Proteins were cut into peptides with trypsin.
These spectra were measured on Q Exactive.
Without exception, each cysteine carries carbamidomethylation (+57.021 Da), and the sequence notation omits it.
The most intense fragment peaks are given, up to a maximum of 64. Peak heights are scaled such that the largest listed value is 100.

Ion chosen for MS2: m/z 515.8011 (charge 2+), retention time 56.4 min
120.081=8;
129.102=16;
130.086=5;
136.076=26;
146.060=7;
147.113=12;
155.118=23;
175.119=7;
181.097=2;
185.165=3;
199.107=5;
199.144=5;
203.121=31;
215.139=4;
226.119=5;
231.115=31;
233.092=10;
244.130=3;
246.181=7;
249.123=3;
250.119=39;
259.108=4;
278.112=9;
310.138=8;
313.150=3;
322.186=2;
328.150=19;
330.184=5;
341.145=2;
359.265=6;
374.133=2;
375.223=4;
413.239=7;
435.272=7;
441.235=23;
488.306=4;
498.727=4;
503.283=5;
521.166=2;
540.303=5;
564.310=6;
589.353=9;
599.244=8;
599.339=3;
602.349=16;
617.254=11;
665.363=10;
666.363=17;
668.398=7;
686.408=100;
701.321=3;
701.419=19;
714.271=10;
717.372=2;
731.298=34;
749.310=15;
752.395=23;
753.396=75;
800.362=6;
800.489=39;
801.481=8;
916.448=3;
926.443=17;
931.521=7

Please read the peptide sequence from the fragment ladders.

Neutral mass 1029.588 Da (precursor m/z 515.8011, 2+).

Here is the y series, read from the C-terminus and starting from water plus a proton (19.018):
y1 147.113: +128.095 = K
y3 375.223: +228.110 = perhaps D + L/I, or E + V, or M + P (order unknown)
y4 503.283: +128.060 = Q
y5 602.349: +99.066 = V
y6 701.419: +99.070 = V
y7 800.489: +99.070 = V
y8 931.521: +131.032 = M
Last y ion to whole peptide (MH+): 99.07 = V

b ions in order from the N-terminus, measured from a proton (1.007):
b2 231.115: +230.108 = perhaps E + T, or M + V (order unknown)
b3 330.184: +99.069 = V

From these steps alone: VMVVVQ<228.110>K.

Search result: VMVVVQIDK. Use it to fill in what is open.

- ID: calculated 228.111, observed 228.110
The peptide's calculated mass is 1029.589 Da.

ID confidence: 99%
Assignments: y7 800.49 | a2 203.12 | b2 231.12 | y6 701.42 | y1-H2O 129.10 | y5 602.35 | y1 147.11 | y8 931.52 | y4 503.28 | y1-NH3 130.09 | b3 330.18 | y3 375.22 | y2-H2O 244.13
Likely also present: NYSTELFR, 2+, precursor 515.25. Ions: y1 175.12 | b2 278.11 | y2 322.19 | y3 435.27 | y4 564.31 | y5 665.36 | y6 752.40